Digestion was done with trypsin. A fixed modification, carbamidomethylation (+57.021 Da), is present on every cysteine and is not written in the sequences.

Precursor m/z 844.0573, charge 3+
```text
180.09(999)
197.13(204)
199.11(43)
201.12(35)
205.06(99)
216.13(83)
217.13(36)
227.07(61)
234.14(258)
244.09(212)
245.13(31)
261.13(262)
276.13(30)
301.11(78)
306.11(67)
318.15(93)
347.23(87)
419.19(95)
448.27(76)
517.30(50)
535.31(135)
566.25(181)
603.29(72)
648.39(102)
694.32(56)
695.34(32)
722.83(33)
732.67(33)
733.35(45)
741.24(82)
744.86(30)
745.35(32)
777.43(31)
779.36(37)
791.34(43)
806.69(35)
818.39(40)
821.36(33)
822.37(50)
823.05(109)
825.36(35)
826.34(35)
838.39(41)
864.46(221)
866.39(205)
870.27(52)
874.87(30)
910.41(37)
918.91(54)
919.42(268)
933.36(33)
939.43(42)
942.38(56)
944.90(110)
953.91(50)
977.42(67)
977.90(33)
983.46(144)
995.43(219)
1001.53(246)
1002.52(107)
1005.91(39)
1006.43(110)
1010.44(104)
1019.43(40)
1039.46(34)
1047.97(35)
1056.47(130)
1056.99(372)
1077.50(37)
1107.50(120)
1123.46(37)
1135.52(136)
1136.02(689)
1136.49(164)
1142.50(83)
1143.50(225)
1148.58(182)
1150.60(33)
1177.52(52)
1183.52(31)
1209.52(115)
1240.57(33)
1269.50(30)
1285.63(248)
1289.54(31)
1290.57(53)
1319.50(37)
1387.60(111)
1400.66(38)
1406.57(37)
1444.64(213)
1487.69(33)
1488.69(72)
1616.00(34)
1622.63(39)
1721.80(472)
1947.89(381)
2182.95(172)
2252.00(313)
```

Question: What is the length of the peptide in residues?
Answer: It contains 22 residues.

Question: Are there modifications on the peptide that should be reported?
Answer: Yes, this peptide has oxidation on M2.

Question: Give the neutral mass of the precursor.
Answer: M = (m/z − 1.00728) × 3 = 2529.150 Da.

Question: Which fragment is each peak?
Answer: 234.14 (y2 +SK) | 347.23 (y3 +I) | 448.27 (y4 +T) | 535.31 (y5 +S) | 648.39 (y6 +I) | 777.43 (y7 +E) | 864.46 (y8 +S) | 1001.53 (y9 +H) | 1148.58 (y10 +F) | 1285.63 (y11 +H) | 1400.66 (y12 +D) | 1487.69 (y13 +S) | 1721.80 (y15 +SF) | 918.91 (y16(2+) +D) | 1056.47 (y18(2+) +FQ) | 1135.52 (y20(2+) +GT) | 261.13 (b2 +IM(ox)) | 318.15 (b3 +G) | 419.19 (b4 +T) | 694.32 (b6 +FQ) | 216.13 (y2-H2O) | 517.30 (y5-H2O) | 910.41 (y16-NH3(2+)) | 1947.89 (y17-NH3) | 1047.97 (y18-NH3(2+)) | 2252.00 (y20-H2O) | 197.13 (b2-CH4SO) | 745.35 (b7-CH4SO) | 791.34 (b7-H2O) | 933.36 (b16-NH3(2+)) | 1183.52 (b21-H2O(2+)) | 838.39 (p-NH3(3+)) | 306.11 (int. M(ox)GT)

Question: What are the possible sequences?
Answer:
* IM(ox)GTFQDSFSDHFHSEISTISK (99%)

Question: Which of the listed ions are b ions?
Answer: b2, b3, b4 and b6.

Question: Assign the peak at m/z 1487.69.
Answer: The signal at m/z 1487.69 corresponds to y13, namely the last 13 residues (SDHFHSEISTISK), charge 1+.

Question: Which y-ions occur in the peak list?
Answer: y2, y3, y4, y5, y6, y7, y8, y9, y10, y11, y12, y13, y15, y16, y18 and y20.